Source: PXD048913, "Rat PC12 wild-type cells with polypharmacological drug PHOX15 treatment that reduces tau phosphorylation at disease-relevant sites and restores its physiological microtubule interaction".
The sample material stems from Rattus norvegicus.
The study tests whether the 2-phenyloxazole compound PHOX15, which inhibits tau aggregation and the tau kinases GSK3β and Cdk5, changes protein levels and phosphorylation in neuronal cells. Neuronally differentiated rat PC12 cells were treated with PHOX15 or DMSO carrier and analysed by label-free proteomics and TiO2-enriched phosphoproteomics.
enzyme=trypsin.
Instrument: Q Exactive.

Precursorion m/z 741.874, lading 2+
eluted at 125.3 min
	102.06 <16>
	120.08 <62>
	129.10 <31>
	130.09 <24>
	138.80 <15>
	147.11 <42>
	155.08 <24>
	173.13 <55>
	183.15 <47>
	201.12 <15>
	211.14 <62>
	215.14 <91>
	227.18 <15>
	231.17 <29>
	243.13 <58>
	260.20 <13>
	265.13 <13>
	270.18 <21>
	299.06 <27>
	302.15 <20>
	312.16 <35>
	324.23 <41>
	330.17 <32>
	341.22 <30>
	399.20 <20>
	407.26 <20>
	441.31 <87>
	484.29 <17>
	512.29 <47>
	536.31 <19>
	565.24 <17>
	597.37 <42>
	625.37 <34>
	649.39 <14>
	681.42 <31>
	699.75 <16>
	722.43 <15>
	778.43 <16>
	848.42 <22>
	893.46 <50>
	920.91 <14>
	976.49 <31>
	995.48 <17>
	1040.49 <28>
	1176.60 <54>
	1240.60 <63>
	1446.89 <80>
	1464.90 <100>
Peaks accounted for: 215.14 is a2, 1240.60 is y10, 120.08 is imm. F, 243.13 is b2, 1176.60 is y10-CH4SO, 893.46 is y7, 147.11 is y1, 312.16 is b3-H2O, 330.17 is b3, 976.49 is y8-CH4SO, 129.10 is y1-H2O, 1040.49 is y8, 130.09 is y1-NH3, 407.26 is y3, 536.31 is y4, 778.43 is y6, 102.06 is imm. E, 649.39 is y5, 260.20 is y2
Best match: IESLM[Oxidation]DEIEFLK [high]
Modifications: oxidation on M5
Molecular formula: C66H107N13O23S
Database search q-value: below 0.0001
Source protein: Peripherin (Prph, P21807)
Position in protein: 215-226
Taxon: Rattus norvegicus
Observed mass: 1481.733 Da
Order not fixed by the main ion series: I1-E2